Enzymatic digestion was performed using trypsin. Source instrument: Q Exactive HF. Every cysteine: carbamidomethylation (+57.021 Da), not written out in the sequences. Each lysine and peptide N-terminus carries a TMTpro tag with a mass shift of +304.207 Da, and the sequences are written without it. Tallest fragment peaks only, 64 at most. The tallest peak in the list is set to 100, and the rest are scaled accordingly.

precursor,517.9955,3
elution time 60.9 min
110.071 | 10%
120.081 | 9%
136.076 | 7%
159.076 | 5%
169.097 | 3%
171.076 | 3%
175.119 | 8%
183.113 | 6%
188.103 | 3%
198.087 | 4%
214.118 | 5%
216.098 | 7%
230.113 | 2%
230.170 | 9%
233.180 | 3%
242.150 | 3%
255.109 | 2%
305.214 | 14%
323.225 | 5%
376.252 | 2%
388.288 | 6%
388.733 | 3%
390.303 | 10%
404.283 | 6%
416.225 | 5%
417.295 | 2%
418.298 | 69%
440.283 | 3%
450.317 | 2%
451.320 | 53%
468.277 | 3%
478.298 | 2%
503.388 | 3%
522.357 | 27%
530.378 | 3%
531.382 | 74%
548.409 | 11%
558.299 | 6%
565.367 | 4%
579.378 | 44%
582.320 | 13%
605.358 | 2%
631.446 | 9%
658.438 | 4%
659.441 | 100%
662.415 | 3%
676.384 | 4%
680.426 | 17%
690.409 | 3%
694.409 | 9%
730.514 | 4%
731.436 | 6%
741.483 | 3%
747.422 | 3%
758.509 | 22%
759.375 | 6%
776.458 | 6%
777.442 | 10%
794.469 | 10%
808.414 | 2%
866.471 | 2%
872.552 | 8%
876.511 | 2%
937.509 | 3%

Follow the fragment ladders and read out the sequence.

The precursor sits at m/z 517.9955 with charge 3+, so the neutral mass is 1550.965 Da.

y series, C-terminal residue first, counted from water plus a proton (19.018):
y1 451.320: +432.302 = K(+304.21)
y2 522.357: +71.037 = A
y3 579.378: +57.021 = G
y4 680.426: +101.048 = T
y5 794.469: +114.043 = N
Mass difference, last y ion to MH+: 757.50 = a gap that this step does not resolve

b-ion ladder, read starting at the N-terminus, from a single proton (1.007):
b1 418.298: +417.291 = L/I with the terminal +304.21
b2 531.382: +113.084 = L/I
b3 659.441: +128.059 = Q
b4 758.509: +99.068 = V
b5 872.552: +114.043 = N

The matched peptide is LLQVNTGAK, calculated mass 1550.964 Da. The ladders do not distinguish L from I.

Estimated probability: 0.99
Marked peaks:
659.44 b3
531.38 b2
418.30 b1
451.32 y1
579.38 y3
522.36 y2
758.51 b4
680.43 y4
305.21 whole tag
390.30 a1
794.47 y5
777.44 y5-17
631.45 a3
872.55 b5
216.10 internal NT
776.46 y5-18
159.08 internal TG
214.12 internal VN
730.51 a4
198.09 internal NT-18
188.10 internal NT-28
741.48 b4-17
662.42 y4-18
503.39 a2
388.73 y5-18^2
242.15 internal LQ
230.11 internal TGA
876.51 y6-17